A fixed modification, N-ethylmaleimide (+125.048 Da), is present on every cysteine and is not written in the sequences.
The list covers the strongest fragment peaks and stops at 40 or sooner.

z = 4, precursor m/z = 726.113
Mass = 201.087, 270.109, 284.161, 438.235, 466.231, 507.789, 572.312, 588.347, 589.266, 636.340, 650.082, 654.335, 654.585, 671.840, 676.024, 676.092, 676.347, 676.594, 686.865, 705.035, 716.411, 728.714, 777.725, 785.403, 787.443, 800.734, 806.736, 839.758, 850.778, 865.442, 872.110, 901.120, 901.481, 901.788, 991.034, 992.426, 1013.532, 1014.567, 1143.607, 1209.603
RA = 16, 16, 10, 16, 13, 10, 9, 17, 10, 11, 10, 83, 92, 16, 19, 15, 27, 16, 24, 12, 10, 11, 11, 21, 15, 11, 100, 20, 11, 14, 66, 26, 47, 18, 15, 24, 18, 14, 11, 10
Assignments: 588.347 [y5], 716.411 [y6], 787.443 [y7], 901.481 [y8], 1014.567 [y9], 507.789 [y9²⁺], 1143.607 [y10], 572.312 [y10²⁺], 636.340 [y11²⁺], 686.865 [y12²⁺], 865.442 [y15²⁺], 1013.532 [y18²⁺], 676.024 [y18³⁺], 705.035 [y19³⁺], 728.714 [y20³⁺], 777.725 [y21³⁺], 1209.603 [y22²⁺], 806.736 [y22³⁺], 839.758 [y23³⁺], 872.110 [y24³⁺], 654.335 [y24⁴⁺], 901.120 [y25³⁺], 676.092 [y25⁴⁺], 201.087 [b2], 270.109 [b3-H2O], 466.231 [b5-H2O], 284.161 [SPV internal], 589.266 [PVSM(ox)AS internal], 654.585 [y24⁴⁺ M+1], 676.347 [y25⁴⁺ M+1], 676.594 [y25⁴⁺ M+2]
Best match: EASPVSM(ox)ASPAKDELTQEINAQGEKVR
Confidence: high
PTMs: oxidation on M7
Monoisotopic mass: 2900.4186 Da
Bond coverage: 17 of 26
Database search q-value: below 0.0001
Order not fixed by the main ion series: E1-A2, P10-K12, D13-L15, G23-R27

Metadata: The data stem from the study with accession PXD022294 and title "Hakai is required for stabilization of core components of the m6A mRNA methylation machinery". The specimen is from Drosophila melanogaster. Recorded for this sample: strain: S2R+; material: cells; genotype: control knockdown (lacZ dsRNA). The protein sample was treated with trypsin for digestion. For these measurements the instrument was Q Exactive Plus and fragmentation was done by HCD.